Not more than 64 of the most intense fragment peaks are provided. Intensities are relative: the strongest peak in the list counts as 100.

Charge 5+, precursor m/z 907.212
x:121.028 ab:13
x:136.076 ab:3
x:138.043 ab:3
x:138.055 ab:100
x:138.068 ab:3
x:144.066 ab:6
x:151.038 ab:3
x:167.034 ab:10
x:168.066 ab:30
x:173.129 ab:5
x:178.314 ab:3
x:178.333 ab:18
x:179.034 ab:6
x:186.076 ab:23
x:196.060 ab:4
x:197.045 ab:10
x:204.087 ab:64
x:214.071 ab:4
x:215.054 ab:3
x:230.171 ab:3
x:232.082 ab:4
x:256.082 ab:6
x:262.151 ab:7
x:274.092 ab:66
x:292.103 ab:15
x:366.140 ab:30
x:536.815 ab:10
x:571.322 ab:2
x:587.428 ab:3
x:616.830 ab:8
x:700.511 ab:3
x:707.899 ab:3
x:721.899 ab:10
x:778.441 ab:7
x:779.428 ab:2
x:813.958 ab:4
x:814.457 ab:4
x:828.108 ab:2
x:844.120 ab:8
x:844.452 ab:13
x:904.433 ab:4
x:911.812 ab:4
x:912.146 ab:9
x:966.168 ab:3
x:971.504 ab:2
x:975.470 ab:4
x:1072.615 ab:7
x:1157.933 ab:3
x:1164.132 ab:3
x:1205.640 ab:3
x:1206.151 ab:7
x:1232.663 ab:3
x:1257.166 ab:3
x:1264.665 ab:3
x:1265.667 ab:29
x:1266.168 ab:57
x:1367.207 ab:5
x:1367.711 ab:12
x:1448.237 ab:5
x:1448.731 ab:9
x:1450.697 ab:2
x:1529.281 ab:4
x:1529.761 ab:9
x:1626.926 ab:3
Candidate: [TMT6plex]-K[TMT6plex]LC[Carbamidomethyl]PDC[Carbamidomethyl]PLLAPLN[Glycan:HexNAc4Hex5NeuAc2]DSR
Certainty: 90%
Modifications: a TMT 6/10/11-plex tag on the N-terminus, a TMT 6/10/11-plex tag on K1, carbamidomethylation on C3, carbamidomethylation on C6 and an N-glycan of composition HexNAc4Hex5NeuAc2 on N13; Elemental formula: C179[13C]8H309N31[15N]2O90S2; Intensity explained: 78%; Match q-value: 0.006; Organism: Bos taurus
Peak labels: 262.151 is y2+ | 587.428 is b1+ | 700.511 is b2+ | 1072.615 is b5+ | 536.815 is b5++ | 1232.663 is b6+ | 616.830 is b6++ | 721.899 is b8++ | 778.441 is b9++ | 813.958 is b10++ | 1450.697 is y13-NH3+ | 138.055 is HexNAc fragment | 144.066 is HexNAc fragment | 168.066 is HexNAc-2H2O | 186.076 is HexNAc-H2O | 204.087 is HexNAc | 274.092 is NeuAc-H2O | 292.103 is NeuAc | 366.140 is HexHexNAc | 844.120 is Y1+++ | 911.812 is Y2+++ | 1164.132 is Y0++ | 1265.667 is Y1++ | 1367.207 is Y2++ | 1448.237 is Y3++ | 230.171 is intact tag | 814.457 is b10++ isotope | 844.452 is Y1+++ isotope | 912.146 is Y2+++ isotope | 1266.168 is Y1++ isotope | 1367.711 is Y2++ isotope | 1448.731 is Y3++ isotope

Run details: Biological source: Homo sapiens. Recorded for this sample: material: cultured cells. Peptides were generated by digestion with trypsin. Instrument used: Orbitrap Fusion Lumos. Fragmentation used: HCD.